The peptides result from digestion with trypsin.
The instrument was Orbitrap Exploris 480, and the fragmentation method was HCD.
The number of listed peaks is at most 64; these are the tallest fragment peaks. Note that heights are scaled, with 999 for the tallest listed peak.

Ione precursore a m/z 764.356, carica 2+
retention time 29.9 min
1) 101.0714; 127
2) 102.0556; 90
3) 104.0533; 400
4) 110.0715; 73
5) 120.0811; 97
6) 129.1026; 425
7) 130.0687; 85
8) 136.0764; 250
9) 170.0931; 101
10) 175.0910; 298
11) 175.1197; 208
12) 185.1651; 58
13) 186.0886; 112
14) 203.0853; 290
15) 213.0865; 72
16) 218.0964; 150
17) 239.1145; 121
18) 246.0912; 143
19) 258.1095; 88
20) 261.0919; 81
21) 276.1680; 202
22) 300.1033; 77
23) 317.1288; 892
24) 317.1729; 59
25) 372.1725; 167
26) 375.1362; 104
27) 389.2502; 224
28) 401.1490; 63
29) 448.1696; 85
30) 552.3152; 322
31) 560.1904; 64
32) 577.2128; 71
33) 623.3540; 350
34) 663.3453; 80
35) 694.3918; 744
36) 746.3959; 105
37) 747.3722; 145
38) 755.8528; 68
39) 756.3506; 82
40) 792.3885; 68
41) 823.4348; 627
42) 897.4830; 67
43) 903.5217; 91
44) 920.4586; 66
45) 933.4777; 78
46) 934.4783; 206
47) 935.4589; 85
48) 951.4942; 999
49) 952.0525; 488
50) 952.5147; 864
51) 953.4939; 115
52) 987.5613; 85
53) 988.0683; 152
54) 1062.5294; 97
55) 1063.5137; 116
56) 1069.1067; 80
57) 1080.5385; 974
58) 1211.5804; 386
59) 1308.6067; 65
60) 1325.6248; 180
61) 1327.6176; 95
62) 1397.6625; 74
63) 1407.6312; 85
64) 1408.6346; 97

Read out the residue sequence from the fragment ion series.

The precursor ion at m/z 764.356 carries charge 2+, so its neutral mass is 1526.697 Da.

Stepping through the y ions from the C-terminus, beginning from water plus a proton (19.018):
y1 175.1197: +156.1019 = R
y2 276.1680: +101.0483 = T
y3 389.2502: +113.0822 = L/I
y4 552.3152: +163.0650 = Y
y5 623.3540: +71.0388 = A
y6 694.3918: +71.0378 = A
y7 823.4348: +129.0430 = E
y8 951.4942: +128.0594 = Q
y9 1080.5385: +129.0443 = E
y10 1211.5804: +131.0419 = M
y11 1325.6248: +114.0444 = N
Spacing between the final y ion and MH+: 202.08 = perhaps A + M, or C + V, or T + T (order unknown)

b ions in order from the N-terminus, measured from a proton (1.007):
b2 203.0853: +202.0780 = perhaps A + M, or C + V, or D + S, or T + T (order unknown)
b3 317.1288: +114.0435 = N
b4 448.1696: +131.0408 = M
b5 577.2128: +129.0432 = E

Result: (202.0780 Da)NMEQEAAYLTR, incomplete where a mass is shown. Mass does not tell L from I, so L stands for either.

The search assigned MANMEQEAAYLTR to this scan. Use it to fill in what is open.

202.0780 Da is MA, whose residues add up to 202.078.
Total: 1526.686 Da calculated, 1526.697 Da from the precursor.

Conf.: confident
Annotated peaks: 101.07 imm. Q, 102.06 imm. E, 104.05 imm. M, 136.08 imm. Y, 175.09 a2, 175.12 y1, 186.09 int(AN), 203.09 b2, 218.10 int(NM-28), 246.09 int(NM), 258.11 int(EQ), 261.09 int(ME), 276.17 y2, 300.10 b3-17, 317.13 b3, 375.14 int(NME), 389.25 y3, 448.17 b4, 552.32 y4, 560.19 b5-17, 577.21 b5, 623.35 y5, 694.39 y6, 823.43 y7, 933.48 y8-18, 951.49 y8, 1062.53 y9-18, 1063.51 y9-17, 1080.54 y9, 1211.58 y10, 1308.61 y11-17, 1325.62 y11